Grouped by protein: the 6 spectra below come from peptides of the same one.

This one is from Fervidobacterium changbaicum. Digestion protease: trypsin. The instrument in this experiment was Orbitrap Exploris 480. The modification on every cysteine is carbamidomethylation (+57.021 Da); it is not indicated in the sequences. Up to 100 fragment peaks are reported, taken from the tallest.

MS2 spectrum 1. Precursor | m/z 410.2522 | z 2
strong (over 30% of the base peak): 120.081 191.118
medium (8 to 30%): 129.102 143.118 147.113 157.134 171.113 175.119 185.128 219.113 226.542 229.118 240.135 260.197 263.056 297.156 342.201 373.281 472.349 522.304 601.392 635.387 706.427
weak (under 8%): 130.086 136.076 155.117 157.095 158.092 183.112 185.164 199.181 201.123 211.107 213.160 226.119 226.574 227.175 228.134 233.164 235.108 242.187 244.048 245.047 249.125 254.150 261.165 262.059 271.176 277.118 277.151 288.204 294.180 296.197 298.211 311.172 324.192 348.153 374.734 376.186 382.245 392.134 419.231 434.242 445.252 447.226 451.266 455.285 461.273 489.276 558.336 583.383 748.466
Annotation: 147.11 = y1, 260.20 = y2, 373.28 = y3, 472.35 = y4, 601.39 = y5, 748.47 = y6, 374.73 = y6²⁺, 219.11 = b2, 348.15 = b3, 447.23 = b4, 129.10 = y1-H2O, 130.09 = y1-NH3, 242.19 = y2-H2O, 583.38 = y5-H2O, 191.12 = a2, 419.23 = a4, 185.16 = int. VI-CO, 199.18 = int. IL-CO, 201.12 = int. EV-CO, 211.11 = int. EV-H2O, 213.16 = int. VI, 227.18 = int. IL, 229.12 = int. EV, 249.13 = int. FE-CO, 277.12 = int. FE, 324.19 = int. EVI-H2O, 342.20 = int. EVI, 376.19 = int. FEV, 455.29 = int. EVIL, 120.08 = imm(F)
Top candidate: AFEVILK, probability 0.99

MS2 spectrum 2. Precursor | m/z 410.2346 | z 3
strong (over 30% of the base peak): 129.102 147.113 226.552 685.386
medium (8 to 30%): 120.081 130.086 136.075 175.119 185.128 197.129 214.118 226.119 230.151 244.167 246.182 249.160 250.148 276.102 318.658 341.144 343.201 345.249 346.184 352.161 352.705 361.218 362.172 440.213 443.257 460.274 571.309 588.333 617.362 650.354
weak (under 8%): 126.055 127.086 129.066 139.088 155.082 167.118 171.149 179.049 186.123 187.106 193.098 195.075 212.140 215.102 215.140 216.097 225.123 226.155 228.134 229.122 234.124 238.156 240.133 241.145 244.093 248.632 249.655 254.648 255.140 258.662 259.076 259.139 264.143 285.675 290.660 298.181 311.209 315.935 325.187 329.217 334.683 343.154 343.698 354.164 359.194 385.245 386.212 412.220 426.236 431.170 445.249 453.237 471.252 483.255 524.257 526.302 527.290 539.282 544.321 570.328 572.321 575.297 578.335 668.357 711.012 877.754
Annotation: 147.11 = y1, 246.18 = y2, 345.25 = y3, 460.27 = y4, 588.33 = y5, 685.39 = y6, 343.20 = y6²⁺, 230.15 = b2, 329.22 = b3, 443.26 = b4, 129.10 = y1-H2O, 130.09 = y1-NH3, 570.33 = y5-H2O, 571.31 = y5-NH3, 668.36 = y6-NH3, 334.68 = y6-NH3²⁺, 212.14 = b2-H2O, 311.21 = b3-H2O, 426.24 = b4-NH3, 526.30 = b5-H2O, 527.29 = b5-NH3, 264.14 = b5-NH3²⁺, 483.26 = b9-H2O²⁺, 341.14 = int. PQD, 412.22 = int. VNTP, 440.21 = int. PQDV, 539.28 = int. PQDVV
Top candidate: TKVNTPQDVVK, probability 0.99

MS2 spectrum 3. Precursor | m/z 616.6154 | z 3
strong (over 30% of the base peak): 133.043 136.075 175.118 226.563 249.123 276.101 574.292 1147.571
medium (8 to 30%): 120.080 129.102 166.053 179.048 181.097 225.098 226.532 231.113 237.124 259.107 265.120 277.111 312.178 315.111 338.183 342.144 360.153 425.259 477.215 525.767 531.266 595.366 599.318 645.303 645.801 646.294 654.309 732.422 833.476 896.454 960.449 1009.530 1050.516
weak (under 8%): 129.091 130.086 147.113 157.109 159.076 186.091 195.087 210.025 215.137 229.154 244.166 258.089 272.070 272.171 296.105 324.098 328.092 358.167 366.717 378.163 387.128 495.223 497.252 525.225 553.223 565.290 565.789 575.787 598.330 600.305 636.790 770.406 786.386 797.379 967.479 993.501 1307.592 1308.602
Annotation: 175.12 = y1, 312.18 = y2, 425.26 = y3, 595.37 = y5, 732.42 = y6, 366.72 = y6²⁺, 833.48 = y7, 993.50 = y8, 497.25 = y8²⁺, 1050.52 = y9, 525.77 = y9²⁺, 1147.57 = y10, 574.29 = y10²⁺, 1307.59 = y11, 654.31 = y11²⁺, 378.16 = b3, 157.11 = y1-H2O, 565.29 = y10-H2O²⁺, 565.79 = y10-NH3²⁺, 645.30 = y11-H2O²⁺, 645.80 = y11-NH3²⁺, 259.11 = b2-H2O, 360.15 = b3-H2O, 249.12 = a2, 195.09 = int. HG, 237.12 = int. TY-CO, 258.09 = int. CP, 265.12 = int. TY, 296.11 = int. YC-CO, 315.11 = int. CPG, 324.10 = int. YC, 120.08 = imm(F), 133.04 = imm(C(cam)), 136.08 = imm(Y), 1308.60 = y11 13C
Top candidate: EFTYCPGCTHGIIHR, probability 0.99

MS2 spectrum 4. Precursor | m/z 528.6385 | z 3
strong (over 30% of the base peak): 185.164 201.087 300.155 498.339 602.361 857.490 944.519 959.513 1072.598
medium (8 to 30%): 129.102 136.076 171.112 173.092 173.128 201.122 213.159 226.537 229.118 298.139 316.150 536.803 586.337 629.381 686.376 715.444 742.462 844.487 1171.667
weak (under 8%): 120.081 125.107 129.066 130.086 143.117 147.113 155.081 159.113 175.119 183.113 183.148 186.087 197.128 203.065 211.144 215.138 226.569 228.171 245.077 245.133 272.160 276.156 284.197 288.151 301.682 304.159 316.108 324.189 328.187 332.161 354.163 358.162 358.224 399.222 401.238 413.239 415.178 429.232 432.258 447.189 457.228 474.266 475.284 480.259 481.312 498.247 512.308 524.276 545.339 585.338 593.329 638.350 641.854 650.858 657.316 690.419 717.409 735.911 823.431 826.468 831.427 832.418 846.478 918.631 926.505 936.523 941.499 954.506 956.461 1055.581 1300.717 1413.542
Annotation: 147.11 = y1, 276.16 = y2, 432.26 = y3, 545.34 = y4, 602.36 = y5, 301.68 = y5²⁺, 715.44 = y6, 358.22 = y6²⁺, 844.49 = y7, 959.51 = y8, 480.26 = y8²⁺, 1072.60 = y9, 536.80 = y9²⁺, 1171.67 = y10, 586.34 = y10²⁺, 1300.72 = y11, 650.86 = y11²⁺, 686.38 = y12²⁺, 735.91 = y13²⁺, 213.16 = b2, 284.20 = b3, 413.24 = b4, 512.31 = b5, 129.10 = y1-H2O, 130.09 = y1-NH3, 585.34 = y5-NH3, 941.50 = y8-H2O, 1055.58 = y9-NH3, 641.85 = y11-H2O²⁺, 185.16 = a2, 143.12 = int. VA-CO, 171.11 = int. VA, 173.09 = int. AE-CO, 201.09 = int. AE, 229.12 = int. EV, 245.08 = int. DE, 300.16 = int. VAE, 328.19 = int. VID, 358.16 = int. IDE, 399.22 = int. VAEV, 415.18 = int. DELG, 457.23 = int. EVID
Top candidate: LVAEVIDELGIREK, probability 0.99
Apparently also in the isolation window: LSDIMPILR, 2+, precursor 529.31. Ions: 175.12 = y1, 201.12 = b2, 316.15 = b3, 429.23 = b4, 498.34 = y4, 629.38 = y5, 742.46 = y6, 857.49 = y7, 944.52 = y8

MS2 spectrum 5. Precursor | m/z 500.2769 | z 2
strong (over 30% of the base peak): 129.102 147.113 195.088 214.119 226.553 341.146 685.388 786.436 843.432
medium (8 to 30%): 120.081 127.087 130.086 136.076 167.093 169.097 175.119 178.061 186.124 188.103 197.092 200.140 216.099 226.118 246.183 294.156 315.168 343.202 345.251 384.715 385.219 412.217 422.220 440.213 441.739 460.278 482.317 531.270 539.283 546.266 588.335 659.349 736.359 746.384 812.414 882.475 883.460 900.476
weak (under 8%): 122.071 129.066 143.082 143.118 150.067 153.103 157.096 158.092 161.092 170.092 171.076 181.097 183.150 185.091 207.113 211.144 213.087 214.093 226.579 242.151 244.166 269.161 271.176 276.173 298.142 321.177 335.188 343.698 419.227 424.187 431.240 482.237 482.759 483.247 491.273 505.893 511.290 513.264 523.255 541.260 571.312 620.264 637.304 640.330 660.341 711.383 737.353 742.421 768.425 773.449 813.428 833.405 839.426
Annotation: 147.11 = y1, 246.18 = y2, 345.25 = y3, 460.28 = y4, 588.34 = y5, 685.39 = y6, 343.20 = y6²⁺, 786.44 = y7, 900.48 = y8, 214.12 = b2, 315.17 = b3, 412.22 = b4, 129.10 = y1-H2O, 130.09 = y1-NH3, 571.31 = y5-NH3, 768.43 = y7-H2O, 384.72 = y7-H2O²⁺, 882.48 = y8-H2O, 883.46 = y8-NH3, 441.74 = y8-H2O²⁺, 197.09 = b2-NH3, 298.14 = b3-NH3, 523.26 = b5-NH3, 637.30 = b6-H2O, 736.36 = b7-H2O, 737.35 = b7-NH3, 186.12 = a2, 491.27 = precursor-H2O²⁺, 341.15 = int. PQD, 440.21 = int. PQDV, 539.28 = int. PQDVV
Top candidate: VNTPQDVVK, probability 0.99

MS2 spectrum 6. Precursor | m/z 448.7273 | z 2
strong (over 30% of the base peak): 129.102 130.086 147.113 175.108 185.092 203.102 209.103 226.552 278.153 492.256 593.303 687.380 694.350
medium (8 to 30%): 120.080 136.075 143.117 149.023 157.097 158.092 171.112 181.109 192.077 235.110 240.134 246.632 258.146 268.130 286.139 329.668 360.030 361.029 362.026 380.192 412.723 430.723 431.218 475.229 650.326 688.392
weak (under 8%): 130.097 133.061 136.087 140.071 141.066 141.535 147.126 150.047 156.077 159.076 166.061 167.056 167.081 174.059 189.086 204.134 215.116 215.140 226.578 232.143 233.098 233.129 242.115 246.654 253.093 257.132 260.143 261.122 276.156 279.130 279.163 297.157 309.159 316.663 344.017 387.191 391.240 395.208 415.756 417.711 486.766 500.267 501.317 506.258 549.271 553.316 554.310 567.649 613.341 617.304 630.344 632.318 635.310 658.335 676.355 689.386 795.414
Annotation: 232.14 = y2, 395.21 = y3, 492.26 = y4, 246.63 = y4²⁺, 593.30 = y5, 297.16 = y5²⁺, 694.35 = y6, 203.10 = b2, 158.09 = y1-NH3, 215.12 = y2-NH3, 475.23 = y4-NH3, 185.09 = b2-H2O, 286.14 = b3-H2O, 387.19 = b4-H2O, 175.11 = a2, 276.16 = a3, 136.08 = imm(Y)
Top candidate: TTTTPYGR, probability 0.99

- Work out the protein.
  2-oxoglutarate oxidoreductase (CBS1_01010, A0ABX5QQN8).

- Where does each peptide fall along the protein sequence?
  AFEVILK (2-8), EFTYCPGCTHGIIHR (17-31), LVAEVIDELGIREK (32-45), TTTTPYGR (144-151), TKVNTPQDVVK (178-188), VNTPQDVVK (180-188).

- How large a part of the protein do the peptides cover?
  The sequence coverage is 55 of 251 residues, equal to 22%.